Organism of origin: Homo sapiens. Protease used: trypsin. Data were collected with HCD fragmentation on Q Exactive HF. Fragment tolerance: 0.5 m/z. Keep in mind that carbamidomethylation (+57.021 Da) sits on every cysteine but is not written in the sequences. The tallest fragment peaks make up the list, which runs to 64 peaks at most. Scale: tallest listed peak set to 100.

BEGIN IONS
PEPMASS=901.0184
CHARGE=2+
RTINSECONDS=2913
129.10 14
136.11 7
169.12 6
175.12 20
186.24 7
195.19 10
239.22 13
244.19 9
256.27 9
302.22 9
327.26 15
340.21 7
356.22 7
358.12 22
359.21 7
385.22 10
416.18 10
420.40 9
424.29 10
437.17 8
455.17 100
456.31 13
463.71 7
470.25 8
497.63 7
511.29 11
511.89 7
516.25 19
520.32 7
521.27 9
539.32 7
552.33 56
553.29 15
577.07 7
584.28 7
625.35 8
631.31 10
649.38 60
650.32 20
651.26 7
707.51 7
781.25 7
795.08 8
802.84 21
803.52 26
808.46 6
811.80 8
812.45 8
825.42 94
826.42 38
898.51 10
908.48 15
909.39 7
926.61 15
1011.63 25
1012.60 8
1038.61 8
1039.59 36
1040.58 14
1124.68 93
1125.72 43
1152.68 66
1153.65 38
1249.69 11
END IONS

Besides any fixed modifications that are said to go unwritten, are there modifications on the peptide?
No, none.

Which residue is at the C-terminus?
Lysine, i.e. K.

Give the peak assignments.
ion	m/z
y4+	358.12
y5+ +P	455.17
y6+ +P	552.33
y7+ +P	649.38
b2+ +VR	256.27
b4+ +PA	424.29
b5+ +S	511.29
b9++	420.40
b10+ +S	926.61
b11+ +L	1039.59
b11++	520.32
b12+ +L	1152.68
b13+ +P	1249.69
b13++	625.35
y1-H2O+	129.10
y2-H2O+	186.24
y3-NH3+	244.19
y4-H2O+	340.21
y5-H2O+	437.17
y7-H2O+	631.31
b2-NH3+	239.22
b10-H2O+	908.48
a6+	584.28
a10+	898.51
a11+	1011.63
y4+ iso1	359.21
y5+ iso1	456.31
y6+ iso1	553.29
y7+ iso1	650.32
b11+ iso1	1040.58
b12+ iso1	1153.65

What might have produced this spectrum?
{"VRPASTGGLSLLPPPPGGK": "very high"}

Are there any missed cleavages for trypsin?
Missed sites: 0.

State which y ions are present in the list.
y4, y5, y6 and y7.

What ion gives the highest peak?
The ion observed at m/z 455.17 is y5+. It represents the last 5 residues (PPGGK), charge 1+.

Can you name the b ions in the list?
b2, b4, b5, b9, b10, b11, b12 and b13.